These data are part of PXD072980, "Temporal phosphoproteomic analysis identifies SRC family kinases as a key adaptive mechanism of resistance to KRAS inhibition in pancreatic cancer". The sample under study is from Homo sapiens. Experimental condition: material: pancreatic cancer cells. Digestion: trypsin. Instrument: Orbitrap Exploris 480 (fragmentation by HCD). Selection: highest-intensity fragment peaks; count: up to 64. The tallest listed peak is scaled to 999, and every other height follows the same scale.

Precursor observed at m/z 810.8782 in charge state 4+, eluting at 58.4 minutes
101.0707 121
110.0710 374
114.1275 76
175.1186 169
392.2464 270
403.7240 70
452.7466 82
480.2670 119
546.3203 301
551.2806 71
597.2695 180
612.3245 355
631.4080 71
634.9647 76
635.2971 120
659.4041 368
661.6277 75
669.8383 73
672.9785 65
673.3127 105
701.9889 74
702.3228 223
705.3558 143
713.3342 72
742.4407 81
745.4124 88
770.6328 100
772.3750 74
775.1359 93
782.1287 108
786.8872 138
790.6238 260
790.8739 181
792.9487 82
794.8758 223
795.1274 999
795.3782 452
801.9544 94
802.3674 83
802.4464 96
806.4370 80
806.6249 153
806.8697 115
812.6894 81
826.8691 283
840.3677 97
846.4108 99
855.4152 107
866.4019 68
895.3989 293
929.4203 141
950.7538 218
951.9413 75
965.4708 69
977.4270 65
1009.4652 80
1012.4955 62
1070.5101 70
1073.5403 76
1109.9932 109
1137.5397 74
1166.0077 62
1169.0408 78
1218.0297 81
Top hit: (tmtpro)-SPGLM(ox)SEDSNLHY(ph)ADIQVC(cam)SRPHAR
Posterior probability: 0.98
Explained intensity: 51% | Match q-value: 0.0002 | Protein match: Uncharacterized protein C11orf52 (C11orf52, Q96A22) | Position in protein: 66-90 | Precursor neutral mass: 3239.484 Da | Order not fixed by the main ion series: P2-G3, S6-E7, I16-R21, P22-A24
Matched peaks: imm Q at 101.0707, imm H at 110.0710, y1 at 175.1186, b1 at 392.2464, y4 at 480.2670, b3 at 546.3203, y14³⁺ at 597.2695, y10²⁺ at 612.3245, a4 at 631.4080, y15³⁺ at 634.9647, y15³⁺ M+1 at 635.2971, b4 at 659.4041, y11²⁺ at 669.8383, y16³⁺ at 672.9785, y16³⁺ M+1 at 673.3127, y17³⁺ at 701.9889, y12²⁺ at 705.3558, b5-CH4SO at 742.4407, b12²⁺ at 794.8758, b5 at 806.4370, precursor-NH3⁴⁺ at 806.6249, precursor-NH3⁴⁺ M+1 at 806.8697, y13²⁺ at 826.8691, y7-NH3 at 866.4019, y14²⁺ at 895.3989, y15²⁺ at 951.9413, y8-NH3 at 965.4708, b8-CH4SO at 1073.5403, y18²⁺ at 1109.9932, b8 at 1137.5397, y19-NH3²⁺ at 1166.0077, y20²⁺ at 1218.0297